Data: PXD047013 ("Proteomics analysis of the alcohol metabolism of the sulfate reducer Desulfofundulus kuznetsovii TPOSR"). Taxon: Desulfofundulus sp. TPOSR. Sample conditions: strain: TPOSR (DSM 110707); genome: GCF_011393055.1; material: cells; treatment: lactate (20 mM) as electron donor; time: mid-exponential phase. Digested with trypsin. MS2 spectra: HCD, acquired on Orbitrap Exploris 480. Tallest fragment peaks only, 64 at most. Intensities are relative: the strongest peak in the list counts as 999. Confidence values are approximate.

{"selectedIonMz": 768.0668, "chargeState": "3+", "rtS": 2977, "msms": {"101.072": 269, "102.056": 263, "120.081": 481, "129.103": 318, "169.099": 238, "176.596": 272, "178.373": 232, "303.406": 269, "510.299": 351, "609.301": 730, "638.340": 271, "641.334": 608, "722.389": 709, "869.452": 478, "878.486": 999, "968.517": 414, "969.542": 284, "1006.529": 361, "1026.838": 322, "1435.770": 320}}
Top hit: PAVLEMIDVAQEQGVITAFDR (prob. 90%)
Bonds covered: 9 of 20; Source protein: Carbon monoxide dehydrogenase (SAMN02745219_00981, A0A1M6DNC7); Residues: 32-52; Termini: one end was not made by the enzyme; Residues whose order the peaks leave open: P1-A2, V3-E5, I7-D8, A10-E12, G14-V15, T17-R21
Ions assigned: y8 (878.486) | y5 (609.301) | y6 (722.389) | b6 (641.334) | immonium F (120.081) | b8 (869.452) | b9 (968.517) | y9 (1006.529) | b5 (510.299) | immonium Q (101.072) | immonium E (102.056) | b2 (169.099)